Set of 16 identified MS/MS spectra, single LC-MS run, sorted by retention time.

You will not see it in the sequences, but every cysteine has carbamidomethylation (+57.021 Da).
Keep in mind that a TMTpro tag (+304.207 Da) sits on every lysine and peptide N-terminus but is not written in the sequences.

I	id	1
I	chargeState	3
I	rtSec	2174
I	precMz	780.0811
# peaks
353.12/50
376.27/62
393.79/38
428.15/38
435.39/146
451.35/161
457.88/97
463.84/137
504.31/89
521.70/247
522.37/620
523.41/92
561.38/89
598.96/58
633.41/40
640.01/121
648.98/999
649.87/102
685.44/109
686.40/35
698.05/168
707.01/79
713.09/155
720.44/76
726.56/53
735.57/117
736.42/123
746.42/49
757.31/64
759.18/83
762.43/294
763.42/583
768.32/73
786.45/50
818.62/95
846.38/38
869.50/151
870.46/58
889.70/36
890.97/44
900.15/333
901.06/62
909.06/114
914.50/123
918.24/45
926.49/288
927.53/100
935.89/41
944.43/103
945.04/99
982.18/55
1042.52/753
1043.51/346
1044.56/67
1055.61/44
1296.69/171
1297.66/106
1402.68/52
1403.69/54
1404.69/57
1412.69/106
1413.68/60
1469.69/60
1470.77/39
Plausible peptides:
1) AQGPQQQPGSEGPSYAK, high
Mods: only the fixed ones
Protein: Mitochondrial import inner membrane translocase subunit TIM50 (TIMM50, Q3ZCQ8)
Precursor neutral mass: 2337.221 Da
Order not fixed by the main ion series: P4-Q5, P8-G9, P13-S14
Labelled peaks:
451.35  y1
522.37  y2
685.44  y3
869.50  y5
435.39  y5++
926.49  y6
463.84  y6++
1055.61  y7
1296.69  y10
648.98  y10++
713.09  y11++
889.70  y14++
918.24  y15++
982.18  y16++
376.27  b1
504.31  b2
786.45  b5
914.50  b6
457.88  b6++
1042.52  b7
598.96  b9++
1412.69  b11
707.01  b11++
1469.69  b12
735.57  b12++
944.43  b16++
640.01  y10-H2O++
633.41  b10-H2O++
698.05  b11-H2O++
726.56  b12-H2O++
818.62  b14-H2O++
900.15  b15-H2O++
561.38  b3 or b8-H2O++
909.06  b15++ or y15-H2O++
523.41  y2 13C
686.40  y3 13C
870.46  y5 13C
927.53  y6 13C
1043.51  b7 13C
1297.66  y10 13C
1413.68  b11 13C
1470.77  b12 13C

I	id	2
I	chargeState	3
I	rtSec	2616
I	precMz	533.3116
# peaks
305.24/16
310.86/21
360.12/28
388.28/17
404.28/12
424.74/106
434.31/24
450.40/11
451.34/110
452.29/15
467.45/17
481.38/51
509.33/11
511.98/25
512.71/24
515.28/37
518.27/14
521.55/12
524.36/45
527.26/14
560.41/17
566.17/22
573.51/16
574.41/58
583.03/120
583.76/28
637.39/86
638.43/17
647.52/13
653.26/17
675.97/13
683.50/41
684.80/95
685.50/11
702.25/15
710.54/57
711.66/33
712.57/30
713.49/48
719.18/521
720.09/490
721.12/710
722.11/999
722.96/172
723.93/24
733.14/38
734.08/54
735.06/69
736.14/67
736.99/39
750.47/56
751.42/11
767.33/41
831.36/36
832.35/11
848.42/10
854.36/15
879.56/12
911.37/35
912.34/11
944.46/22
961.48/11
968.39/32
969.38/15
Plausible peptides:
1) EREELWK, high
Mods: only the fixed ones
Precursor neutral mass: 1596.913 Da
Order not fixed by the main ion series: R2-E3
Labelled peaks:
451.34  y1
637.39  y2
750.47  y3
583.03  y6++
719.18  b3
424.74  b4++
481.38  b5++
452.29  y1 13C
638.43  y2 13C
751.42  y3 13C

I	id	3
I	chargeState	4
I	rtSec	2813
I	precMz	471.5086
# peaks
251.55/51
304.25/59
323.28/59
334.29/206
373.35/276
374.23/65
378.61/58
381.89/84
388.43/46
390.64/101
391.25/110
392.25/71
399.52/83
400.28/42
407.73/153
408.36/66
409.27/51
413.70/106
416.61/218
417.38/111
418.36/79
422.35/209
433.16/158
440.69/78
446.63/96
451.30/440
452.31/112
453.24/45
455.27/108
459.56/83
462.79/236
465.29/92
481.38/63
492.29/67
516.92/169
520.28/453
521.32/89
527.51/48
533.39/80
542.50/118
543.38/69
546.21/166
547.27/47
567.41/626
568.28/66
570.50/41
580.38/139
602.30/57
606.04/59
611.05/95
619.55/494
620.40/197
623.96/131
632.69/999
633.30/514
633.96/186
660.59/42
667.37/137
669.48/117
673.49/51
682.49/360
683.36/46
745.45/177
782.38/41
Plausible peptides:
1) SQVMTHLHVIEER, high
Mods: only the fixed ones
Protein: Amyloid beta precursor like protein 2 (APLP2, Q06481)
Precursor neutral mass: 1882.005 Da
Order not fixed by the main ion series: S1-Q2, H6-L7, H8-V9, E12-R13
Labelled peaks:
304.25  y2
433.16  y3
546.21  y4
782.38  y6
516.92  y8++
567.41  y9++
632.69  y10++
422.35  y10+++
682.49  y11++
520.28  b2
669.48  b9++
602.30  b3-NH3
542.50  b7-H2O++
619.55  b3 or b8++
521.32  b2 13C
547.27  y4 13C

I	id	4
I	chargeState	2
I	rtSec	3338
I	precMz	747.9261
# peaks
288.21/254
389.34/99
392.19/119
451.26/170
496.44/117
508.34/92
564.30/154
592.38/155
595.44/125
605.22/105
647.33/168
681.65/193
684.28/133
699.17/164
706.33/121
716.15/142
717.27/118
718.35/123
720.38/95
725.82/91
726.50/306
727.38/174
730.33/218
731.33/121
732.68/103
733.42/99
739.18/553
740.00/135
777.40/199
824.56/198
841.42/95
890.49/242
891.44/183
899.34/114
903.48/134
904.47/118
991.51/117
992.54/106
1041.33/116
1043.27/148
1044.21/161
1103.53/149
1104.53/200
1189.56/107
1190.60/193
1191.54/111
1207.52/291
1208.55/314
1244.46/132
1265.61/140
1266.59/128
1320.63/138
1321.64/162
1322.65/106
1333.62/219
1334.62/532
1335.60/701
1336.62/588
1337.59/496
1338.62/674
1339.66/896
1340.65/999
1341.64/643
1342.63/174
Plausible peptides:
1) STVNALTSELR, high
Mods: only the fixed ones
Protein: Rootletin (CROCC, Q5TZA2)
Precursor neutral mass: 1493.838 Da
Order not fixed by the main ion series: T2-V3, S8-E9
Labelled peaks:
288.21  y2
605.22  y5
718.35  y6
903.48  y8
1103.53  y10
392.19  b1
592.38  b3
706.33  b4
777.40  b5
890.49  b6
991.51  b7
1207.52  b9
1320.63  b10
1189.56  b9-H2O
1190.60  b9-NH3
564.30  a3
739.18  precursor-H2O++
1191.54  b9-NH3 13C

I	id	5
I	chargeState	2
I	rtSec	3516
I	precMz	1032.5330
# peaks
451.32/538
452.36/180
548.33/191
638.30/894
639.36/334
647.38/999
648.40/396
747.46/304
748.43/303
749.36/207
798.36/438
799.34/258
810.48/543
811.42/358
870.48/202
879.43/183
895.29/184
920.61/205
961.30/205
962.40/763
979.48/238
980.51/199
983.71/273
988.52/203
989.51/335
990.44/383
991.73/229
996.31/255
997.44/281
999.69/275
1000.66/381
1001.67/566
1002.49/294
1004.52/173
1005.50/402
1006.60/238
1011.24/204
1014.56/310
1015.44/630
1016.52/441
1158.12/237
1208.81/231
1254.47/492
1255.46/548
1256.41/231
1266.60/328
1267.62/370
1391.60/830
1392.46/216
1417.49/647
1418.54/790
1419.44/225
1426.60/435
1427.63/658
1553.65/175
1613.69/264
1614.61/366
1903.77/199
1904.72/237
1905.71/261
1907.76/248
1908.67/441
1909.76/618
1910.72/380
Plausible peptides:
1) AFDCPETEYPVK, high
Mods: only the fixed ones
Protein: Nardilysin (NRDC, O43847)
Precursor neutral mass: 2063.051 Da
Order not fixed by the main ion series: A1-D3, E6-E8, P10-V11
Labelled peaks:
451.32  y1
647.38  y3
810.48  y4
1266.60  y8
1426.60  y9
638.30  b3
798.36  b4
895.29  b5
1254.47  b8
1417.49  b9
1613.69  b11
452.36  y1 13C
639.36  b3 13C
648.40  y3 13C
799.34  b4 13C
811.42  y4 13C

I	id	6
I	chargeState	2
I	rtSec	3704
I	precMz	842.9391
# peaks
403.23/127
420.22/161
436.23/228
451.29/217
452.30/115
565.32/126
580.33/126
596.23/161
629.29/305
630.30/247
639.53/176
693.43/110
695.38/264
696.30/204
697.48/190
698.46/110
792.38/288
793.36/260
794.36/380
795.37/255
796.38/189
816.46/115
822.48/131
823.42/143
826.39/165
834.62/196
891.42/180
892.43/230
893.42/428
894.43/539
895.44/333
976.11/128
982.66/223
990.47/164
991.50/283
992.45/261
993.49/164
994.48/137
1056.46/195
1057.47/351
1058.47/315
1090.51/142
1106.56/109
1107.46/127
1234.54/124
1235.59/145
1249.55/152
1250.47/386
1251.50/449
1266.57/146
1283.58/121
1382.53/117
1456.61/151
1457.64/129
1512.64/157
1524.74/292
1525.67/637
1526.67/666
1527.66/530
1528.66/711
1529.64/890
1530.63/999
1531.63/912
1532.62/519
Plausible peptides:
1) MCVVVYPEVER, fairly high
Mods: only the fixed ones
Protein: Large neutral amino acids transporter small subunit 2 (SLC7A8, Q9UHI5)
Precursor neutral mass: 1683.864 Da
Order not fixed by the main ion series: P7-E8, V9-R11
Labelled peaks:
403.23  y3
629.29  y5
792.38  y6
891.42  y7
990.47  y8
1249.55  y10
436.23  b1
596.23  b2
695.38  b3
794.36  b4
893.42  b5
1056.46  b6

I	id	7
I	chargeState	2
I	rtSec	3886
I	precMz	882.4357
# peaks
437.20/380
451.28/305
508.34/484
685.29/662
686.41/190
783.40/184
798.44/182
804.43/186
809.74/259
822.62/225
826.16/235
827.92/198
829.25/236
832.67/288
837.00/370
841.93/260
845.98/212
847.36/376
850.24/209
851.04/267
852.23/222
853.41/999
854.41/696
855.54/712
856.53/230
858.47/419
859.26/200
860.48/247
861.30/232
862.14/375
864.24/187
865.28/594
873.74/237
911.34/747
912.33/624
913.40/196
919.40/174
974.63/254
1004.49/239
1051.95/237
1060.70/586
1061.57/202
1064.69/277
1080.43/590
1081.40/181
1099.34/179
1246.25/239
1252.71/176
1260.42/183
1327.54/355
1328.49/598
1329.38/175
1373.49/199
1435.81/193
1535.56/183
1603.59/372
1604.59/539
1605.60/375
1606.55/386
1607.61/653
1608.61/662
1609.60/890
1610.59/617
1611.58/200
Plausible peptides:
1) SLCMDTSLDVYR, fairly high
Mods: only the fixed ones
Protein: Dehydrogenase/reductase SDR family member 7 (DHRS7, Q9Y394)
Precursor neutral mass: 1762.857 Da
Order not fixed by the main ion series: S1-D5, T6-D9, V10-R12
Labelled peaks:
437.20  y3
853.41  y7
911.34  b5
1327.54  b9
1099.34  y9 or b7
854.41  y7 13C

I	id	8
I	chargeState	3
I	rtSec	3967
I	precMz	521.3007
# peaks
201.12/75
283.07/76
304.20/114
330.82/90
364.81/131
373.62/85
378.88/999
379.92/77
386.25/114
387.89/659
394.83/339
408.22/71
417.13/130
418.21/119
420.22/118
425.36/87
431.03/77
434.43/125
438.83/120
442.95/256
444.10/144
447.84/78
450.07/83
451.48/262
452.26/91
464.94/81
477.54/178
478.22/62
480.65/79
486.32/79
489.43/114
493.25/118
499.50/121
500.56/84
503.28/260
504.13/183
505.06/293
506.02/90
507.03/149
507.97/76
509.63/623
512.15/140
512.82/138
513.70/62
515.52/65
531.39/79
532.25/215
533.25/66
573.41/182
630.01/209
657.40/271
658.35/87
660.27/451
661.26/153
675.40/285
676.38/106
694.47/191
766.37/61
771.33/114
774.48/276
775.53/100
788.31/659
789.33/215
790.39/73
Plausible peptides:
1) LLGSVQQDLER, high
Mods: only the fixed ones
Protein: Pre-B-cell leukemia transcription factor-interacting protein 1 (PBXIP1, Q96AQ6)
Precursor neutral mass: 1560.880 Da
Order not fixed by the main ion series: L1-L2, G3-S4
Labelled peaks:
304.20  y2
417.13  y3
532.25  y4
660.27  y5
330.82  y5++
788.31  y6
394.83  y6++
531.39  b2
675.40  b4
774.48  b5
387.89  b5++
630.01  b9++
694.47  b10++
657.40  b4-H2O
378.88  b5-H2O++
533.25  y4 13C
658.35  b4-H2O 13C
661.26  y5 13C
676.38  b4 13C
775.53  b5 13C
789.33  y6 13C

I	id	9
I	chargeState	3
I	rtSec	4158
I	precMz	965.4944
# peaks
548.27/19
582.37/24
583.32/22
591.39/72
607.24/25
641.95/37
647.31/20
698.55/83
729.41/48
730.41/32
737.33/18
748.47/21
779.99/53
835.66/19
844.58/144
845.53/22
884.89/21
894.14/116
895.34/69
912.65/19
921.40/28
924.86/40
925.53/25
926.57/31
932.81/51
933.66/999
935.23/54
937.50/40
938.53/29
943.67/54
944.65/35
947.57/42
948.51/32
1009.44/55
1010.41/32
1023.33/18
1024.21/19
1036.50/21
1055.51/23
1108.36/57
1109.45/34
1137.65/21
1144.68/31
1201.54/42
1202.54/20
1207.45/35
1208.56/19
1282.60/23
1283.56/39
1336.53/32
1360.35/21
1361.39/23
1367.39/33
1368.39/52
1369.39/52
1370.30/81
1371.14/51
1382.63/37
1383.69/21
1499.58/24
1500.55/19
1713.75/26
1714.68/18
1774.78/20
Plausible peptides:
1) KNNTDTLYEVVCLESESER, high
Mods: only the fixed ones
Protein: Rab GTPase-activating protein 1 (RABGAP1, Q9Y3P9)
Precursor neutral mass: 2893.461 Da
Order not fixed by the main ion series: K1-D5, C12-E14, S15-R19
Labelled peaks:
607.24  y5
1009.44  y8
1108.36  y9
1207.45  y10
1336.53  y11
1499.58  y12
1713.75  y14
591.39  b5++
1282.60  b6
641.95  b6++
698.55  b7++
779.99  b8++
844.58  b9++
894.14  b10++
943.67  b11++
1144.68  b14++
947.57  b3-H2O
937.50  a3
1010.41  y8 13C
1109.45  y9 13C
1208.56  y10 13C
1500.55  y12 13C
1714.68  y14 13C

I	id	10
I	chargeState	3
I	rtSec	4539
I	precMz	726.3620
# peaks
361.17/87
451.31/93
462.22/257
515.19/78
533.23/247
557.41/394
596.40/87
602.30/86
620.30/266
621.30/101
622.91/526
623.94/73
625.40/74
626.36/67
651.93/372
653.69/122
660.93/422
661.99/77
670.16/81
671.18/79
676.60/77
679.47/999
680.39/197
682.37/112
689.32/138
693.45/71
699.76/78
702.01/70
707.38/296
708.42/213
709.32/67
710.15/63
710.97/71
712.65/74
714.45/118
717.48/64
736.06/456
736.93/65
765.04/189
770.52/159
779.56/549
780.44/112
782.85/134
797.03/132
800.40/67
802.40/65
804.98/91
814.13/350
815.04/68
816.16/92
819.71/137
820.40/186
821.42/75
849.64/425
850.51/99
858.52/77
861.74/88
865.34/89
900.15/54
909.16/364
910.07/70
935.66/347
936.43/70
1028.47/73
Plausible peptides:
1) YSSDVQEMILSSATADR, high
Mods: only the fixed ones
Protein: Stalled ribosome sensor GCN1 (GCN1, Q92616)
Precursor neutral mass: 2176.064 Da
Order not fixed by the main ion series: Y1-D4, V5-E7, A15-R17
Labelled peaks:
361.17  y3
462.22  y4
533.23  y5
620.30  y6
707.38  y7
820.40  y8
710.97  y13++
557.41  b7++
622.91  b8++
679.47  b9++
736.06  b10++
779.56  b11++
858.52  b13++
909.16  b14++
515.19  y5-H2O
602.30  y6-H2O
689.32  y7-H2O
802.40  y8-H2O
770.52  b11-H2O++
814.13  b12-H2O++
849.64  b13-H2O++
935.66  b15-H2O++
621.30  y6 13C
821.42  y8 13C

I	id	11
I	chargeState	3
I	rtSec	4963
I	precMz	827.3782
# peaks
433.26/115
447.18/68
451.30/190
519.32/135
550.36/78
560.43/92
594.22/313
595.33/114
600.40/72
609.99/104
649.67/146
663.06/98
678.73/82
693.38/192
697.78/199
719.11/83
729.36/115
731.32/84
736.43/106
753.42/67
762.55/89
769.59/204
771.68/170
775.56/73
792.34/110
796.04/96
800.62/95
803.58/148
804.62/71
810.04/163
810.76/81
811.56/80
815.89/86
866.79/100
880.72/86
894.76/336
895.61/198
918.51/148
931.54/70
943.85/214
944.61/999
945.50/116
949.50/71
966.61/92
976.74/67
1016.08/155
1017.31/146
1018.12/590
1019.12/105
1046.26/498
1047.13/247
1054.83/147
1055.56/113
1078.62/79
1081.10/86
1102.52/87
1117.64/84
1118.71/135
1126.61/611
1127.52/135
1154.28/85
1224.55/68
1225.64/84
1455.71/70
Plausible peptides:
1) QCQDLGAFTESM[Oxidation]VVFGCPN, fairly high
Mods: oxidation on M12
Protein: Complement C3 (C3, P01024)
Precursor neutral mass: 2479.113 Da
Order not fixed by the main ion series: C2-L5, G6-F8, T9-S11, C17-N19
Labelled peaks:
447.18  y4
594.22  y5
792.34  y7
433.26  b1
949.50  b5
1224.55  b8
771.68  b11++
894.76  b13++
943.85  b14++
1046.26  b16++
931.54  b5-H2O
762.55  b11-H2O++
693.38  y6 or a3
595.33  y5 13C

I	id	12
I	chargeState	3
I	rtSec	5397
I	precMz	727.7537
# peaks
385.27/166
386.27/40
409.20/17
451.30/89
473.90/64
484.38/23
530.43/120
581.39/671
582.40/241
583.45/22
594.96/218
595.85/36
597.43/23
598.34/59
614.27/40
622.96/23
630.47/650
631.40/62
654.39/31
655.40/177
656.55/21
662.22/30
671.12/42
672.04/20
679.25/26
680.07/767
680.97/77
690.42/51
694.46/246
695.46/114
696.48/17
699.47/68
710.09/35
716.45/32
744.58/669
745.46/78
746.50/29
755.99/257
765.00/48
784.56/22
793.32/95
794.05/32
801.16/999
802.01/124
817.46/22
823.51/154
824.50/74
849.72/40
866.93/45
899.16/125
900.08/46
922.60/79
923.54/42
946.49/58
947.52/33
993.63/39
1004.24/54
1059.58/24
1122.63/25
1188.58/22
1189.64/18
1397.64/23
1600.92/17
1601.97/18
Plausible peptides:
1) LQEAAELEAVELPVPIR, high
Mods: only the fixed ones
Protein: Band 3 anion transport protein (SLC4A1, P02730)
Precursor neutral mass: 2180.239 Da
Order not fixed by the main ion series: L1-A5, P15-I16
Labelled peaks:
385.27  y3
484.38  y4
581.39  y5
694.46  y6
823.51  y7
922.60  y8
993.63  y9
1122.63  y10
817.46  b5
946.49  b6
1059.58  b7
530.43  b7++
1188.58  b8
594.96  b8++
630.47  b9++
680.07  b10++
744.58  b11++
1600.92  b12
801.16  b12++
849.72  b13++
899.16  b14++
1004.24  b16++
386.27  y3 13C
582.40  y5 13C
695.46  y6 13C
824.50  y7 13C
923.54  y8 13C
1189.64  b8 13C
1601.97  b12 13C

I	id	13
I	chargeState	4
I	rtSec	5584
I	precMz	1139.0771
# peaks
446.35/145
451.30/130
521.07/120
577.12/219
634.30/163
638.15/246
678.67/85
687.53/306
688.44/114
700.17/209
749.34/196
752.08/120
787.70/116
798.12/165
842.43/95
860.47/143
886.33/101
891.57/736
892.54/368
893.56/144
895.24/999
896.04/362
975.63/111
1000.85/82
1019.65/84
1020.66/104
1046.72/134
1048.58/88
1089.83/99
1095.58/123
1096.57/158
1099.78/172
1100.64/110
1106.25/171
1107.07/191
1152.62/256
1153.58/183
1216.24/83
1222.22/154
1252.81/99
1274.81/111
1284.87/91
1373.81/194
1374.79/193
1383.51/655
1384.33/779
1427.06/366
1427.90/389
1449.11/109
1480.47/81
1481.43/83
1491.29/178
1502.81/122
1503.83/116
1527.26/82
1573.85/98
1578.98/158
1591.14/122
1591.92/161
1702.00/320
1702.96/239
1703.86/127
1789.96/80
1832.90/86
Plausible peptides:
1) IELTVDGNQVEAQSPNPASTSADTNDPVFVGGFPDDLK, fairly high
Mods: only the fixed ones
Protein: Laminin subunit alpha-2 (LAMA2, P24043)
Precursor neutral mass: 4552.279 Da
Order not fixed by the main ion series: I1-V5, G7-Q9, P15-T20, A22-D26, P27-V28, F29-V30, G32-F33, P34-L37
Labelled peaks:
451.30  y1
891.57  y5
446.35  y5++
1095.58  y7
1152.62  y8
577.12  y8++
700.17  y10++
798.12  y12++
1099.78  y18++
1383.51  y24++
1427.06  y25++
1591.14  y28++
1789.96  y32++
860.47  b5
975.63  b6
1274.81  b9
1373.81  b10
687.53  b10++
1502.81  b11
1573.85  b12
1702.00  b13
895.24  b14++
1222.22  b21++
1480.47  b26++
1020.66  y16++ or y6-H2O
892.54  y5 13C
1153.58  y8 13C
1374.79  b10 13C
1503.83  b11 13C
1702.96  b13 13C

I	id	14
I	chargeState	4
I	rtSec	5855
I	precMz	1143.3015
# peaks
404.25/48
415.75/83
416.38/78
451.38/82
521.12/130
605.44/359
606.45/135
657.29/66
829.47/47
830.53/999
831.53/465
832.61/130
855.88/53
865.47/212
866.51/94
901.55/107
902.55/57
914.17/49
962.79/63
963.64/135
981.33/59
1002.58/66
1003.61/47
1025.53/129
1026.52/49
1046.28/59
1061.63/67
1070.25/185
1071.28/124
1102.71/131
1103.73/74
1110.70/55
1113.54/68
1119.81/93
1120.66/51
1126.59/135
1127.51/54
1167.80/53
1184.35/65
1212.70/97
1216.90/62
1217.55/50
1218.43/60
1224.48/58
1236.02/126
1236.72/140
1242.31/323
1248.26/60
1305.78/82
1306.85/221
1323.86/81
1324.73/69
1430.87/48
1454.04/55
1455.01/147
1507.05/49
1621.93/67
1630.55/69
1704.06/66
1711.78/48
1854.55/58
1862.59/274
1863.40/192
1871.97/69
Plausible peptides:
1) VTCTVCTPDGSEVDVDVVENEDGTFDIFYTAPQPGK, fairly high
Mods: only the fixed ones
Protein: Filamin-A (FLNA, P21333)
Precursor neutral mass: 4569.177 Da
Order not fixed by the main ion series: T2-V5, P8-V13, D14-V15, D16-V17, N20-E21, D22-Y29, P32-Q33, P34-G35
Labelled peaks:
451.38  y1
605.44  y3
830.53  y5
415.75  y5++
901.55  y6
1002.58  y7
1102.71  y17++
1216.90  y19++
1323.86  y21++
1430.87  y23++
404.25  b1
865.47  b5
1025.53  b6
1126.59  b7
1070.25  b17++
1119.81  b18++
1305.78  b21++
1110.70  b18-H2O++
606.45  y3 13C
831.53  y5 13C
866.51  b5 13C
902.55  y6 13C
1003.61  y7 13C
1026.52  b6 13C
1127.51  b7 13C

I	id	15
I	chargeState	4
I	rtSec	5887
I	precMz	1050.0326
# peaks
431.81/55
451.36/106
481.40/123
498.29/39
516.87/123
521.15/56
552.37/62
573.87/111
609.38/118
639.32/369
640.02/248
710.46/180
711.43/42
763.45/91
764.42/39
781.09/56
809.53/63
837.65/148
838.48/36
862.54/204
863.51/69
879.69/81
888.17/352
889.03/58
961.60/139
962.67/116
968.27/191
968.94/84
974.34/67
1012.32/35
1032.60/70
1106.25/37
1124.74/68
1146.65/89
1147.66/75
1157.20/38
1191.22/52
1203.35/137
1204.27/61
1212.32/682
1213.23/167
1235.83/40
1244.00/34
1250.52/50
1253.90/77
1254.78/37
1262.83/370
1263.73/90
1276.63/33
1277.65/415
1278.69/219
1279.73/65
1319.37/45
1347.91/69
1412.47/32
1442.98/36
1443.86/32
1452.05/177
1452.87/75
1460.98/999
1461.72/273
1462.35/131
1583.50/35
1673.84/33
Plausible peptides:
1) VTEEVVANMPEGLTPDLVQEACESELNEVTGTK, high
Mods: only the fixed ones
Protein: Reticulon-4 (RTN4, Q9NQC3)
Precursor neutral mass: 4196.101 Da
Order not fixed by the main ion series: V1-E4, P15-D16, L17-E28
Labelled peaks:
451.36  y1
552.37  y2
609.38  y3
710.46  y4
809.53  y5
1106.25  y17++
1212.32  y19++
1262.83  y20++
1319.37  y21++
1347.91  y22++
1412.47  y23++
1460.98  y24++
1583.50  y26++
763.45  b4
862.54  b5
961.60  b6
481.40  b6++
1032.60  b7
516.87  b7++
1146.65  b8
573.87  b8++
1277.65  b9
639.32  b9++
1673.84  b13
837.65  b13++
888.17  b14++
1203.35  y19-H2O++
1452.05  b24++ or y24-H2O++
711.43  y4 13C
764.42  b4 13C
863.51  b5 13C
1278.69  b9 13C

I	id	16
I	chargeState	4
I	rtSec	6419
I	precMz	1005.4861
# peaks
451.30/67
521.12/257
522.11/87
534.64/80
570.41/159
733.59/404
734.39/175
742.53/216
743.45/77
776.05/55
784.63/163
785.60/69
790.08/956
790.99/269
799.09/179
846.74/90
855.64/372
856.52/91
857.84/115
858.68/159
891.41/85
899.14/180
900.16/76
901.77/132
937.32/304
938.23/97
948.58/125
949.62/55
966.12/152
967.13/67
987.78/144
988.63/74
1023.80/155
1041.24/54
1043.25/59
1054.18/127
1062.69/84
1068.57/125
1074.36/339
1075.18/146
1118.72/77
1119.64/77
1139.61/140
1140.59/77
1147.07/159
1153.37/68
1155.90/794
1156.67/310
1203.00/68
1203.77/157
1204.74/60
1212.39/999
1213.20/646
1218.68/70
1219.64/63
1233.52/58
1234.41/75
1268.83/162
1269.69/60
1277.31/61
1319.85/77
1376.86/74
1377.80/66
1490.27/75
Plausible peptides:
1) ATSEEDMAQDTIIYTDESFTPDLNIFQDVLHR, fairly high
Mods: only the fixed ones
Protein: Guanine nucleotide exchange factor C9orf72 (C9orf72, Q96LT7)
Precursor neutral mass: 4017.915 Da
Order not fixed by the main ion series: A1-D6, D10-T11, P21-R32
Labelled peaks:
784.63  y13++
901.77  y15++
966.12  y16++
1023.80  y17++
1074.36  y18++
1155.90  y19++
1212.39  y20++
1268.83  y21++
1376.86  y23++
937.32  b6
1068.57  b7
1139.61  b8
570.41  b8++
742.53  b11++
799.09  b12++
855.64  b13++
1153.37  b18++
1277.31  b20++
938.23  b6 13C
1140.59  b8 13C

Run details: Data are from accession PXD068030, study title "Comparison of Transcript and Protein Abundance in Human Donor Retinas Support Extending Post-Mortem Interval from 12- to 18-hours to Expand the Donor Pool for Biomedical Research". The sample comes from Homo sapiens. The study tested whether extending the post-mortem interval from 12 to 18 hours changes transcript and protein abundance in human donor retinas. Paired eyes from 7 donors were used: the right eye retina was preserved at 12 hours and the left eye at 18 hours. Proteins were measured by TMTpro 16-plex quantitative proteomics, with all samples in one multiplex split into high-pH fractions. Sample details: material: retina (macular punch inferior to fovea); mixed in multiplex: post-mortem interval 12 h and 18 h, 7 donors; fraction: high pH fraction 22% acetonitrile. The proteins had been digested by trypsin. Instrument = Orbitrap Eclipse; fragmentation = CID. Low-resolution MS/MS; allow 0.5 m/z on fragment masses.